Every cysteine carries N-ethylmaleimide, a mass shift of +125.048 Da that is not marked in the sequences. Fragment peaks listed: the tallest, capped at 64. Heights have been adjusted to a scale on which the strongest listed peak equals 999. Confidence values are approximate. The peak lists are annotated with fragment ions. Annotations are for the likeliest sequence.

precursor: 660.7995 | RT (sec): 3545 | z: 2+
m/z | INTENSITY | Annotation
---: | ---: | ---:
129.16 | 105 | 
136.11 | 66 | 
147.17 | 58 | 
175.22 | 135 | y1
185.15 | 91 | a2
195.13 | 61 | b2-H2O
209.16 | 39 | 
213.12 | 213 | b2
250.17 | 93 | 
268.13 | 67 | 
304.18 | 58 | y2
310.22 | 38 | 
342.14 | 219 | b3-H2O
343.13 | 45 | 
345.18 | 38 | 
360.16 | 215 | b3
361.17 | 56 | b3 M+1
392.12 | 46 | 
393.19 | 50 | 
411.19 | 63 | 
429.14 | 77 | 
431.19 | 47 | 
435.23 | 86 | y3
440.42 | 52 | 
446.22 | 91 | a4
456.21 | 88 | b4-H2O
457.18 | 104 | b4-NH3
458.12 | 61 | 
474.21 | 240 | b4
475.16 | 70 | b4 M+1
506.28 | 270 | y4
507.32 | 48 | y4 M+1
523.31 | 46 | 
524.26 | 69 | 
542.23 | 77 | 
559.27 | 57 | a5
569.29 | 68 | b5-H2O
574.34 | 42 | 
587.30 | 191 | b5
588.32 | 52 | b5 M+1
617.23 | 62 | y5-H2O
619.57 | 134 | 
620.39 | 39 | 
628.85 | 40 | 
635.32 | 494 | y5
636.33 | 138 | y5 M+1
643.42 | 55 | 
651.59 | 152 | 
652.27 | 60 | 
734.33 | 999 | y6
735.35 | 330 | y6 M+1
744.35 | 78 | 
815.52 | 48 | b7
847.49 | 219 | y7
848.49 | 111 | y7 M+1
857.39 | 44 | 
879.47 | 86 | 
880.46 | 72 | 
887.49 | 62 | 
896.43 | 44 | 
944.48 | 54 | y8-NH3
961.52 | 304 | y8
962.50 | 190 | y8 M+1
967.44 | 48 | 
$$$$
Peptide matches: {"[Delta:H(2)C(2)]-EGM[Oxidation]NIVEAMER": "75%"}

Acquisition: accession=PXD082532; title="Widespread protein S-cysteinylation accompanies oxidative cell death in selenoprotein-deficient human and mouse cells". Organisms in this study: Homo sapiens and Mus musculus. In situ TCA precipitation, lysis with NEM thiol blocking, acetone re-precipitation, in-gel trypsin digestion; C18 nanoLC 130-min gradient, Orbitrap Fusion Lumos with FAIMS (-40/-55/-70 V), DDA with HCD and ion-trap MS2. The digesting enzyme was trypsin. Fragment spectra were generated by HCD and measured on Orbitrap Fusion Lumos. Expect fragment mass errors of up to 0.5 m/z.